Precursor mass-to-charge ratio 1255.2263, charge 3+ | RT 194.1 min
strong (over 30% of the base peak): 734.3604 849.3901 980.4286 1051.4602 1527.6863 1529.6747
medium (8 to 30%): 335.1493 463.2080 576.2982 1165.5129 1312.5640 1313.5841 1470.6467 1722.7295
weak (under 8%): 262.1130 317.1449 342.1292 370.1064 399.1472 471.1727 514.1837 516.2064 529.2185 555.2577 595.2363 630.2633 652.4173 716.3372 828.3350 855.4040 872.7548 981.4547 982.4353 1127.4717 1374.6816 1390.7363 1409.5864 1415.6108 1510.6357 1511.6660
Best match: TTNFYNGPDEELLITDGENLGGTFNAMDGTLQC(+57.02)R
P(correct): 90%
Mods: carbamidomethylation on C33 | Calculated mass: 3762.6778 Da | Precursor error: -5.5 ppm | Cleavages seen: 12 of 33 | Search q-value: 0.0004 | Protein's organism: Schistosoma mansoni | Order not shown by the fragments: T1-N3, F4-L20, G22-T23, G29-T30, C33-R34
Fragment ions: 317.14 is b_3 | 335.15 is y_2 | 342.13 is internal PDE | 463.21 is y_3 | 471.17 is internal PDEE | 576.30 is y_4 | 734.36 is y_6 | 849.39 is y_7 | 980.43 is y_8 | 1051.46 is y_9 | 1165.51 is y_10 | 1312.56 is y_11 | 1470.65 is y_13 | 1510.64 is y_14-NH3 | 1527.69 is y_14

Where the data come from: This one is from Schistosoma mansoni. Experimental condition: material: male posterior third (back end); time: adult, 45 days after mouse infection; sex: male. The enzyme used for digestion was trypsin.